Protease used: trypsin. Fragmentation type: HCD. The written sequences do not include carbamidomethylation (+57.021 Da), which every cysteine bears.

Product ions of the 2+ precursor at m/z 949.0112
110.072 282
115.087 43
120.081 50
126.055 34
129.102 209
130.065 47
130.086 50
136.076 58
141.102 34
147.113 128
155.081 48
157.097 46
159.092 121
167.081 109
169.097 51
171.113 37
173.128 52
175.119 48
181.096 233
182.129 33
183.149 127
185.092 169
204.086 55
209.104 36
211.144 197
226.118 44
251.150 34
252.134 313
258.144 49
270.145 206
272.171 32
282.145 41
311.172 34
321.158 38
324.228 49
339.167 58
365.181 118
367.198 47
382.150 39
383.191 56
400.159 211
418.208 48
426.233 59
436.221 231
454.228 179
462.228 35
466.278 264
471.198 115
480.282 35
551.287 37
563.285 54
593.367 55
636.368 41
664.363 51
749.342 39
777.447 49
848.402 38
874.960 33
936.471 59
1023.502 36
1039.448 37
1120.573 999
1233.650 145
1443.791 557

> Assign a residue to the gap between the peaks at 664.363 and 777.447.
A difference of 113.084 is observed; it matches leucine or isoleucine (L/I), residue mass 113.084.

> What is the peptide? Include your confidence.
1) PSPTAPILPSGPSTQPPPR (prob. 0.99)

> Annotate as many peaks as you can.
internal-AP-CO = 141.102; internal-GP = 155.081; a2 = 157.097; b2-H2O = 167.081; internal-AP = 169.097; y1 = 175.119; internal-PI-CO = 183.149; b2 = 185.092; internal-PI = 211.144; internal-QP = 226.118; internal-PTA-H2O = 252.134; internal-PTA = 270.145; y2 = 272.171; b3 = 282.145; internal-PIL = 324.228; internal-PSGP = 339.167; b4-H2O = 365.181; internal-PTAP = 367.198; b4 = 383.191; a5 = 426.233; b5-H2O = 436.221; b5 = 454.228; y4 = 466.278; internal-PTAPI = 480.282; b6 = 551.287; internal-PTAPIL = 593.367; a7 = 636.368; b7 = 664.363; b8 = 777.447; y11 = 1120.573; y12 = 1233.650; y14 = 1443.791

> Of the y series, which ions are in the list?
y1, y2, y4, y11, y12 and y14.

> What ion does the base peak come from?
The peak at m/z 1120.573 is y11: the last 11 residues (PSGPSTQPPPR), charge 1+.